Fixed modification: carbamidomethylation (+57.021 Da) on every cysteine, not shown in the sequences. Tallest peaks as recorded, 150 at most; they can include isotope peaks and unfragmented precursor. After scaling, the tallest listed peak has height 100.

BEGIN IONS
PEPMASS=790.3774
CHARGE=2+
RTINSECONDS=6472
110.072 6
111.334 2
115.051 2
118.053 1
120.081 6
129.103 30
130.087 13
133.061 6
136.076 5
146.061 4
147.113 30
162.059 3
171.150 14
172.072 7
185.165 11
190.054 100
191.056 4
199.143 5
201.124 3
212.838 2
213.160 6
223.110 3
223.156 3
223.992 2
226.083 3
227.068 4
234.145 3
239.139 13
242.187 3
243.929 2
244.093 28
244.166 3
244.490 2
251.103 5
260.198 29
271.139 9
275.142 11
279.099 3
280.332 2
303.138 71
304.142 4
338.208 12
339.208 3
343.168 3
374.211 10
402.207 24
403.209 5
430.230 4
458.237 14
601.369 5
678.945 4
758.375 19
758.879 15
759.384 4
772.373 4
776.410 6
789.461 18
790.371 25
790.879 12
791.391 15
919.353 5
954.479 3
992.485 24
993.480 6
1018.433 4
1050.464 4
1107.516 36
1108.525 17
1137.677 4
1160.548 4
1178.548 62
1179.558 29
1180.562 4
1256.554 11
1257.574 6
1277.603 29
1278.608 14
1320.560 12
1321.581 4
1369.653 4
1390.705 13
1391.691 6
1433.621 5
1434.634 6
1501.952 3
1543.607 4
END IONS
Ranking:
#1 [Acetyl]-M[Oxidation]IVADSECRAELK, probability 99%
Modified residues: acetylation on the N-terminus and oxidation on M1
Molecular formula: C64H110N18O24S2
Precursor error: +1.3 ppm
Share of listed intensity explained: 66%
Protein match: Sestrin-2 (SESN2, P58004)
Residues: 1-13
Precursor neutral mass: 1578.740 Da
Fragment assignments: 129.103 is y1-H2O, 130.087 is y1-NH3, 147.113 is y1, 162.059 is a1, 185.165 is internal-IV-CO, 190.054 is b1, 191.056 is b1 isotope, 213.160 is internal-IV, 239.139 is b2-CH4SO, 242.187 is y2-H2O, 260.198 is y2, 275.142 is a2, 303.138 is b2, 304.142 is b2 isotope, 338.208 is b3-CH4SO, 339.208 is b3-CH4SO isotope, 374.211 is a3, 402.207 is b3, 403.209 is b3 isotope, 758.375 is precursor-CH4SO²⁺, 758.879 is precursor-CH4SO²⁺ isotope, 759.384 is precursor-CH4SO²⁺ 2nd isotope, 776.410 is y6, 992.485 is y8, 993.480 is y8 isotope, 1107.516 is y9, 1108.525 is y9 isotope, 1160.548 is y10-H2O, 1178.548 is y10, 1179.558 is y10 isotope, 1180.562 is y10 2nd isotope, 1256.554 is b11-CH4SO, 1320.560 is b11, 1369.653 is b12-CH4SO, 1390.705 is y12

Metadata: Material from Homo sapiens was analysed. The proteins underwent trypsin digestion. How were the ions fragmented? By HCD.